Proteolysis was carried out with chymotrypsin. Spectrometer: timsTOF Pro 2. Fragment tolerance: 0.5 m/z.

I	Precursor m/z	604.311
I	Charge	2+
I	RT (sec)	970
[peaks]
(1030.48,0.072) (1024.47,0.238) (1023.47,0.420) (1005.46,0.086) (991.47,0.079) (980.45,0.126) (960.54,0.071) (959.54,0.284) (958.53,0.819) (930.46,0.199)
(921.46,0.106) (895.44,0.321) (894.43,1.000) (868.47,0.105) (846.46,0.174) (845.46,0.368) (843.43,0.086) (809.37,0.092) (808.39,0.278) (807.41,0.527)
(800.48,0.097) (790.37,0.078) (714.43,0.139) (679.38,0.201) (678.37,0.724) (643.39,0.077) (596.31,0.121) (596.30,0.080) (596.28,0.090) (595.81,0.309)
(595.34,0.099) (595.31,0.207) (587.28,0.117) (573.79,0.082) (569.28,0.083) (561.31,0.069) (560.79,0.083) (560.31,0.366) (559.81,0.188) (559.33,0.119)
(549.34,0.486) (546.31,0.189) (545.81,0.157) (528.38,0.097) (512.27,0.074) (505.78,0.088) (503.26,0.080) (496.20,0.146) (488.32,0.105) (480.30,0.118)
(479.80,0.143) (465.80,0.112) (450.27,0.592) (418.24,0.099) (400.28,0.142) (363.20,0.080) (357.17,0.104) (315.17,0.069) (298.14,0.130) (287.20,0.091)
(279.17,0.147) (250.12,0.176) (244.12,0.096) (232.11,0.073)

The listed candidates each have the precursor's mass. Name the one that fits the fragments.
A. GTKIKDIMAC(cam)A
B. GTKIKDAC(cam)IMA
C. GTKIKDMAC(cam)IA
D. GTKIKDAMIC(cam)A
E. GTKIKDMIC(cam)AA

D - GTKIKDAMIC(cam)A. Compare the matched b and y ions: 10 for A, 8 for B, 11 for C, 13 for D and 7 for E.

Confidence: 99%
Interpreted peaks: 958.53 b9 | 845.46 b8 | 959.54 b9 13C | 595.31 precursor-18^2 | 250.12 y2 | 846.46 b8 13C | 400.28 b4 | 714.43 b7 | 921.46 y8 | 528.38 b5 | 287.20 b3 | 363.20 y3 | 790.37 y7-18 | 643.39 b6 | 232.11 y2-18